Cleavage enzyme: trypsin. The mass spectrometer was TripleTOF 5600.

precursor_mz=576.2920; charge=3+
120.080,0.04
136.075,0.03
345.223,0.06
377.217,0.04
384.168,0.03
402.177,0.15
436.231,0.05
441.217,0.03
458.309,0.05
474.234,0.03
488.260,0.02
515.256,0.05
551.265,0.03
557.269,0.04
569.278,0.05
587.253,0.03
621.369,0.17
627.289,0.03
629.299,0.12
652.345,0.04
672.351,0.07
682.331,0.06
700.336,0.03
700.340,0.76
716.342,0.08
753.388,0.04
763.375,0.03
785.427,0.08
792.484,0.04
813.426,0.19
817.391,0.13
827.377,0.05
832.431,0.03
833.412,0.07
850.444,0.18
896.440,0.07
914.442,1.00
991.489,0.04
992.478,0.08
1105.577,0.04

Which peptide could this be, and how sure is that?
{"TYHINAIPTFQM[Oxidation]FK": "99%"}

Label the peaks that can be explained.
441.217: y(3) | 569.278: y(4) | 716.342: y(5) | 817.391: y(6) | 914.442: y(7) | 402.177: b(3) | 515.256: b(4) | 629.299: b(5) | 700.340: b(6) | 813.426: b(7) | 377.217: y(3)-CH4SO | 551.265: y(4)-H2O | 652.345: y(5)-CH4SO | 753.388: y(6)-CH4SO | 850.444: y(7)-CH4SO | 896.440: y(7)-H2O | 384.168: b(3)-H2O | 682.331: b(6)-H2O | 785.427: a(7) | 436.231: int(HINA) | 474.234: int(PTFQ) | 120.080: immonium F | 136.075: immonium Y

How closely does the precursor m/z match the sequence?
The calculated m/z comes out at 576.2922, for an error of -0.4 ppm.

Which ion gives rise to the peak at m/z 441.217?
For m/z 441.217, the assignment is y(3): the last 3 residues (MFK), charge 1+.